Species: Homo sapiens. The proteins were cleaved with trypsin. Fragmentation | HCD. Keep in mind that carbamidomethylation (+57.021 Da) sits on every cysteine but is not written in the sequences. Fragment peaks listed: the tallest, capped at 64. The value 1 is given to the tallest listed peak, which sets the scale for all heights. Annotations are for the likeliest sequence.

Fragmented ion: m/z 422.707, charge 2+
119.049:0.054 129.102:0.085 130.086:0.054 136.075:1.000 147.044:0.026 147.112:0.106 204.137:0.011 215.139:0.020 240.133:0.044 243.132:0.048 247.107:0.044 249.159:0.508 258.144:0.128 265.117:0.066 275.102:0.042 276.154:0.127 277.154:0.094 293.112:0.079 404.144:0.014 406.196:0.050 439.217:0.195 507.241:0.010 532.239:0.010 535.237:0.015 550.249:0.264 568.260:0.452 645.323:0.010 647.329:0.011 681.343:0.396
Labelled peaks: y1 +K = 147.112; y2 +E = 276.154; y3 +Y = 439.217; y4 +E = 568.260; y5 +L = 681.343; b2 +YL = 277.154; b3 +E = 406.196; y1-H2O = 129.102; y1-NH3 = 130.086; y2-H2O = 258.144; y4-H2O = 550.249; a2 = 249.159; int. LE-CO = 215.139; int. LE = 243.132; int. EY-CO = 265.117; int. EY-H2O = 275.102; int. EY = 293.112; int. LEYE = 535.237; Imm-Y = 136.075
Suggested sequence: YLEYEK, probability 99%
Calculated mass: 843.4014 Da; Share of listed intensity explained: 94%; Residues whose order the peaks leave open: none